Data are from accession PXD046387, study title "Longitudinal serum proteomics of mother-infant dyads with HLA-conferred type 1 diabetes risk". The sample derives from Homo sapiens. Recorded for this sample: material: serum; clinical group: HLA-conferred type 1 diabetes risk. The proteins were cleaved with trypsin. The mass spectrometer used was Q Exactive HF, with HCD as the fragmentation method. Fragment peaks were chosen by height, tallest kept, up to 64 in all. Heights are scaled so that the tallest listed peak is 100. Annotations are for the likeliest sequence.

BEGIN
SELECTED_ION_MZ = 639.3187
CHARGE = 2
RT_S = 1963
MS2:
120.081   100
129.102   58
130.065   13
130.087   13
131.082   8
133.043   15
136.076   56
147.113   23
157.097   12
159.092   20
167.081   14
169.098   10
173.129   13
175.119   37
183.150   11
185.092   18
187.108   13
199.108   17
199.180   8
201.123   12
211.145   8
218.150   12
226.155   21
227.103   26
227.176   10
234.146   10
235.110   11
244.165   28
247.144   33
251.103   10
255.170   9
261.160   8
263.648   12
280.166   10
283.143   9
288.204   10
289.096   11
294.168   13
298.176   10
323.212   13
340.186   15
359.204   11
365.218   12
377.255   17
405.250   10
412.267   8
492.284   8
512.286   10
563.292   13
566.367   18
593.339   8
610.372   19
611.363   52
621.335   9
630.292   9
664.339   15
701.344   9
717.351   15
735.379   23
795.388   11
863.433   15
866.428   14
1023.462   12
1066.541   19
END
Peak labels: [(120.081, "Imm-F"), (133.043, "Imm-C(cam)"), (175.119, "y1"), (227.176, "a2"), (255.170, "b2"), (359.204, "y3"), (563.292, "y5"), (664.339, "y6"), (735.379, "y7"), (863.433, "y8"), (1023.462, "y9")]
Possible identities: {"[Formyl]-LIC[Carbamidomethyl]QATGFSPR": "strong"}
PTMs: formylation on the N-terminus and carbamidomethylation on C3 | Elemental formula: C55H88N16O17S | Calculated mass: 1276.6234 Da | Precursor mass error: -0.4 ppm | Matched intensity: 24% | Backbone bonds with an ion: 7 of 10 | Order not fixed by the main ion series: L1-I2, G7-F8, S9-P10